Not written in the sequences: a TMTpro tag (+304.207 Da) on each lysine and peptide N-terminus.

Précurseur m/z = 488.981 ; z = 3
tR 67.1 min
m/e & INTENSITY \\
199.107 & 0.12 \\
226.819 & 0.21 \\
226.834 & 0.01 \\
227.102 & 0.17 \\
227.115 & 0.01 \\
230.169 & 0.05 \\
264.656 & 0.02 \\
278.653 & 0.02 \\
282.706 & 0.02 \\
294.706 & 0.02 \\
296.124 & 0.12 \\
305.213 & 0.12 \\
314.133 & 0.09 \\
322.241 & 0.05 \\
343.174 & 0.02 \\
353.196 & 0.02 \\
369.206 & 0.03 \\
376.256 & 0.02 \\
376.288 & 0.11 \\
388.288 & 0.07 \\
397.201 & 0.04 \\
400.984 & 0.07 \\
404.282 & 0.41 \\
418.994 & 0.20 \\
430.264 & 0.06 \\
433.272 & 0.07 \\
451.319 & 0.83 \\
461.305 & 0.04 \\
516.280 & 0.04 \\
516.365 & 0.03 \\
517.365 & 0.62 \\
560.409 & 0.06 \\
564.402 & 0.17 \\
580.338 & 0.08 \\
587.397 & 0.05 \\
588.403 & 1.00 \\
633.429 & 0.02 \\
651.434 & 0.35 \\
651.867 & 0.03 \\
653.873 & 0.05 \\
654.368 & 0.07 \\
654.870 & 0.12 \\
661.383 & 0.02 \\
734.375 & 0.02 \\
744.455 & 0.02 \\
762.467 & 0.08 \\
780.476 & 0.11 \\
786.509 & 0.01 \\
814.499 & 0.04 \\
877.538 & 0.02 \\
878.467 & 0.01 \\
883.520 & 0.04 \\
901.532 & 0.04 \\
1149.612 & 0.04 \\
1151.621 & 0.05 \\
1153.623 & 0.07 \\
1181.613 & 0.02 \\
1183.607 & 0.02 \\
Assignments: [(199.107, "internal PE-CO"), (227.102, "internal PE"), (282.706, "y2++"), (296.124, "internal PES-H2O"), (305.213, "whole tag"), (314.133, "internal PES"), (376.288, "a1"), (404.282, "b1"), (430.264, "y5-H2O++"), (451.319, "y1"), (517.365, "b2"), (560.409, "a3"), (564.402, "y2"), (588.403, "b3"), (633.429, "y3-H2O"), (651.434, "y3"), (762.467, "y4-H2O"), (780.476, "y4"), (814.499, "b5"), (883.520, "b6-H2O"), (901.532, "b6")]
Shortlist:
1. VLAPESLK: 99%
Modified residues: only the fixed ones
Formula: C55[13C]14H119N11[15N]4O18
Share of listed intensity explained: 72%
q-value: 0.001
Taxon: Bdellovibrio bacteriovorus
Neutral mass: 1463.921 Da

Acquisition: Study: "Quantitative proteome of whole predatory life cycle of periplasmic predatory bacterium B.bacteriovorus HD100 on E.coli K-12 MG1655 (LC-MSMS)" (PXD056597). Source species: Bdellovibrio bacteriovorus HD100. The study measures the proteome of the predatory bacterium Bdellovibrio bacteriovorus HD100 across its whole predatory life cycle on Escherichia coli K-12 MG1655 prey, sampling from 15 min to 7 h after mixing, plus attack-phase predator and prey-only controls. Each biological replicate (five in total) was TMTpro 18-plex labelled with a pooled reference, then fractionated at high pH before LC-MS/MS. The sample: strain: HD100 and K-12 MG1655; material: cell pellet; genotype: wild type; medium: Ca/HEPES buffer. Proteolysis: trypsin. Recorded on Orbitrap Fusion Lumos.